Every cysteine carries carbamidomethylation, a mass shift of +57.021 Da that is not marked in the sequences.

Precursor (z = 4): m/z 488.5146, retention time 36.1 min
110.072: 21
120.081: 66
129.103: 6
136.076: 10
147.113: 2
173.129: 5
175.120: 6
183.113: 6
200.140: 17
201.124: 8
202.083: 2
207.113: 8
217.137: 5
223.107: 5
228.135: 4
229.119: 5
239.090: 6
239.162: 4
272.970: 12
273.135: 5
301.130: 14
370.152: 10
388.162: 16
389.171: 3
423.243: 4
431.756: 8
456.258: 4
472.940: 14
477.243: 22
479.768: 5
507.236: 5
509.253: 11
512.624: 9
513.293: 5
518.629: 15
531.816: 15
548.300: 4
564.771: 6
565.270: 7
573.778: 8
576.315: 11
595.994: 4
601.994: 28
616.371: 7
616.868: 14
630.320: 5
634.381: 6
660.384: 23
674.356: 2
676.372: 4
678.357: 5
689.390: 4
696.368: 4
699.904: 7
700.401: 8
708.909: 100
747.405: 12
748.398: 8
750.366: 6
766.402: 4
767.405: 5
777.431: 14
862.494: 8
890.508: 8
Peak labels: 175.120 y1 +R | 456.258 y4 +PPS | 431.756 y7²⁺ +HLR | 531.816 y9²⁺ +SL | 616.868 y11²⁺ +GL | 660.384 y12²⁺ +S | 708.909 y13²⁺ +P | 472.940 y13³⁺ | 518.629 y14³⁺ +H | 601.994 y16³⁺ +SY | 748.398 b13²⁺ | 423.243 y7-NH3²⁺ | 699.904 y13-H2O²⁺ | 700.401 y13-NH3²⁺ | 207.113 a2 | 173.129 internal-LS-CO | 183.113 internal-LS-H2O | 201.124 internal-LS | 273.135 internal-YH-CO | 301.130 internal-YH | 370.152 internal-SYH-H2O | 388.162 internal-SYH | 110.072 H immonium | 120.081 F immonium | 136.076 Y immonium
Match: FSYHPSGLSLHLRPPSR
Est. probability: 99%
Other contenders: none in contention
PTMs: none | Elemental formula: C89H135N27O23 | Error: +3.5 ppm | Share of listed intensity explained: 62% | Bond coverage: 9 of 16 | Organism: Homo sapiens | Observed mass: 1950.029 Da | Residues the ladder does not order: S2-Y3, G7-L8, S9-L10, H11-R13, P14-S16

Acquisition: Sampled organism(s): Homo sapiens. Fragmentation used: HCD.